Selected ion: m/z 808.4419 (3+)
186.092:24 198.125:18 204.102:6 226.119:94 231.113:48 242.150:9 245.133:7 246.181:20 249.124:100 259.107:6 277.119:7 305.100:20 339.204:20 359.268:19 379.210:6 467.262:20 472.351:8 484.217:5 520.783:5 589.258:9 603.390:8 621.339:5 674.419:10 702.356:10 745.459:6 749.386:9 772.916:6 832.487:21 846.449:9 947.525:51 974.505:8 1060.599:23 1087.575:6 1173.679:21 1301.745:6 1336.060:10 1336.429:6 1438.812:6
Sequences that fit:
- EFPQLQLEHQLIDSAAMLLVK (prob. 0.99)
Calculated mass: 2422.2930 Da; Mass error: +4.5 ppm; Matched intensity: 73%; Cleavages seen: 13 of 20; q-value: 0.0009; Observed mass: 2422.304 Da; Order not fixed by the main ion series: E1-F2, P3-E8, V20-K21
Explained peaks: 249.124 -> a2 | 226.119 -> int(PQ) | 947.525 -> y9 | 1060.599 -> y10 | 832.487 -> y8 | 1173.679 -> y11 | 339.204 -> int(PQL) | 246.181 -> y2 | 467.262 -> int(PQLQ) | 359.268 -> y3 | 198.125 -> int(PQ-CO) | 674.419 -> y6 | 242.150 -> int(QL) | 472.351 -> y4 | 603.390 -> y5 | 245.133 -> int(ML) | 277.119 -> b2 | 1438.812 -> y13 | 379.210 -> int(HQL) | 745.459 -> y7 | 259.107 -> b2-H2O | 1301.745 -> y12 | 484.217 -> b4-H2O

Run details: Taxonomy: Sordaria macrospora. Experimental condition: genotype: wild type; medium: SWG medium. Protease: trypsin. Setup: Q Exactive HF, HCD.